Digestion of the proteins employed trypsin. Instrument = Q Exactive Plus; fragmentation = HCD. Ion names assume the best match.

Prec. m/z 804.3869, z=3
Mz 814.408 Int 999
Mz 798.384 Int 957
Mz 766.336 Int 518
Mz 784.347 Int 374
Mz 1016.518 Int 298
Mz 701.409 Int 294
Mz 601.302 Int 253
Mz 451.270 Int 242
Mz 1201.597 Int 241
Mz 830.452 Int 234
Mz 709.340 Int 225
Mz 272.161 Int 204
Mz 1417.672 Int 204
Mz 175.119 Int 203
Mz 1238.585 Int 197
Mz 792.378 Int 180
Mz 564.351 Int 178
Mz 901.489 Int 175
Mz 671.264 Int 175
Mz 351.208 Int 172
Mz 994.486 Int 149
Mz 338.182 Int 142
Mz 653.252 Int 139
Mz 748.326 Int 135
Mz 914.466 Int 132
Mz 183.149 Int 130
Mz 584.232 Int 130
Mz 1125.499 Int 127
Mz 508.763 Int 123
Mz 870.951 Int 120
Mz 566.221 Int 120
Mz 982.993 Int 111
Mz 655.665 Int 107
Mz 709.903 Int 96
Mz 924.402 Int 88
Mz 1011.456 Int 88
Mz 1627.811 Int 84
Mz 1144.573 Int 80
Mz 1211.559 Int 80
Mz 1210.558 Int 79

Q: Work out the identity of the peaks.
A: 175.119 y1 | 338.182 y2 | 351.208 y5^2+ | 451.270 y3 | 508.763 y8^2+ | 564.351 y4 | 566.221 b5-H2O | 584.232 b5 | 601.302 y10^2+ | 653.252 b6-H2O | 671.264 b6 | 701.409 y5 | 709.340 y12^2+ | 766.336 b7-H2O | 784.347 b7 | 798.384 p-H2O^3+ | 814.408 y14^2+ | 830.452 y6 | 870.951 y15^2+ | 901.489 y7 | 914.466 y16^2+ | 924.402 b17^2+ | 982.993 y17^2+ | 994.486 b9 | 1016.518 y8 | 1144.573 y9 | 1201.597 y10 | 1210.558 b11 | 1211.559 b11 13C | 1417.672 y12 | 1627.811 y14

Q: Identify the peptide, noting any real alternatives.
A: ETESHSIPISEGQDAEHILYR
How sure: 99%